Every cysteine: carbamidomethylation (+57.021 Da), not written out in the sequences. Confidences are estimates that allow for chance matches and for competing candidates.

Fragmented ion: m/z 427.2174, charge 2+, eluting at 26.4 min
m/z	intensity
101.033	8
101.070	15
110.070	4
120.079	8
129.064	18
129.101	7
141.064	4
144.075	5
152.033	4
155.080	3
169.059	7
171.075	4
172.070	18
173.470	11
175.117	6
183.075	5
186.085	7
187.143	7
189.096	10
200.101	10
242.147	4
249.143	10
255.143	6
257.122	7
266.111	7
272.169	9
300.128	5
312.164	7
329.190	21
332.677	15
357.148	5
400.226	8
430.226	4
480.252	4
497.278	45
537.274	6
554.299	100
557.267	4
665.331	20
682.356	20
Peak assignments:
101.033 b1+
101.070 imm Q
129.064 int. AG
144.075 a2+
155.080 int. GP
172.070 b2+
175.117 y1+
186.085 int. QG
200.101 int. AQ
249.143 y5++
255.143 y2-NH3+
257.122 int. AQG
272.169 y2+
300.128 b3+
312.164 y3-NH3+
329.190 y3+
357.148 b4+
400.226 y4+
480.252 y5-NH3+
497.278 y5+
537.274 y6-NH3+
554.299 y6+
665.331 y7-NH3+
682.356 y7+
Best match: [Carbamyl]-GAQGPAGPR
Estimated confidence: fairly high, 90%
Theoretical neutral mass: 852.4202 Da
Precursor mass error: +0.0 ppm
Intensity explained: 77%
Backbone bonds with an ion: 8 of 8
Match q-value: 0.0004
Neutral mass: 852.420 Da
Order not fixed by the main ion series: none

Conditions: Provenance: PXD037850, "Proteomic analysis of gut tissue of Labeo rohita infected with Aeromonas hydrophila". Species sampled: Labeo rohita. Recorded for this sample: material: intestine tissue; treatment: vehicle (PBS injection); time: 48 hours post infection. Proteolytic enzyme: trypsin. Which instrument and fragmentation? Orbitrap Fusion and HCD.